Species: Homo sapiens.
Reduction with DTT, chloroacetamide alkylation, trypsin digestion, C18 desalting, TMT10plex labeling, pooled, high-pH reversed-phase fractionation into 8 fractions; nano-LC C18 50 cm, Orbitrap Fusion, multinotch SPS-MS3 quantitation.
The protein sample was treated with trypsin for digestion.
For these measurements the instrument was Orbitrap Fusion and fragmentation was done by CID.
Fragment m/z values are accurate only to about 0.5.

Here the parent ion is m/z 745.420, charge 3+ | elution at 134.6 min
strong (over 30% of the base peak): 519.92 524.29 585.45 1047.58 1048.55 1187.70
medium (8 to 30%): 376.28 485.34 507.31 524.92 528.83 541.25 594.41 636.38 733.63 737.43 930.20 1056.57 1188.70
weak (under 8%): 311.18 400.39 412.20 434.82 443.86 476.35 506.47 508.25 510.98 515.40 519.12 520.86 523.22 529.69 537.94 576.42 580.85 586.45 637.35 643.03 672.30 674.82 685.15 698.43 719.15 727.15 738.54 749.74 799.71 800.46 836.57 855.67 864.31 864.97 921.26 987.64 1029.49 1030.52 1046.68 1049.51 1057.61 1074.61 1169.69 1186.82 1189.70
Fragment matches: y1 +K[TMT6plex] 376.28; y2 +M 507.31; y3 +E 636.38; y4 +T 737.43; y5 +V 836.57; y7 +PN 1047.58; y7 2+ 524.29; y8 2+ +I 580.85; b4 698.43; b7 +TST 987.64; b8 +S 1074.61; b8 2+ 537.94; b9 +I 1187.70; b9 2+ 594.41; b10 2+ +P 643.03; b15 2+ 930.20; b8-H2O 1056.57; b8-H2O 2+ 528.83; b9-H2O 1169.69; b9-H2O 2+ 585.45; y2 isotope 508.25; y3 isotope 637.35; y4 isotope 738.54; y7 isotope 1048.55; b9 isotope 1188.70
Matches: {"[TMT6plex]-LNLQTSTSIPNVTEMK[TMT6plex]": "99%"}
Modified residues: a TMT 6/10/11-plex tag on the N-terminus and a TMT 6/10/11-plex tag on K16; Elemental formula: C91[13C]8H170N22[15N]2O31S; Intensity explained: 69%; Cleavages seen: 10 of 15; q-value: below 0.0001; Measured neutral mass: 2233.238 Da